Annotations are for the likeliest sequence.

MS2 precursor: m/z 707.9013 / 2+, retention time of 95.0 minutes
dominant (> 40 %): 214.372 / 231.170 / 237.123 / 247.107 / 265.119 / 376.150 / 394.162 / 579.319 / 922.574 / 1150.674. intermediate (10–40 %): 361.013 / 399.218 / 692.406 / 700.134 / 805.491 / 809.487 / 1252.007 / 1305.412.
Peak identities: y2 +LV 231.170; y7 809.487; y8 +L 922.574; y10 +EV 1150.674; b2 +YT 265.119; b3 +E 394.162; b2-H2O 247.107; b3-H2O 376.150; a2 237.123
Match: YTEVLK(+42.01)THGLLV (good, 90%)
Modified residues: acetylation on K6 | Molecular formula: C66H107N15O19 | Monoisotopic mass: 1413.7868 Da | Matched intensity: 62% | Cleavages seen: 5 of 11 | Protein's organism: Homo sapiens

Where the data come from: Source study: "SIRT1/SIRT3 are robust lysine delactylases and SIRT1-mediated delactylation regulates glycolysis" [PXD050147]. Taxonomy: Homo sapiens. Sample conditions: strain: HepG2; material: cells; health: hepatoblastoma; genotype: wild type; extract: lysine acetylation peptide enrichment (pan anti-Kac). Proteolysis was carried out with trypsin. Acquisition details: instrument Q Exactive HF, fragmentation HCD.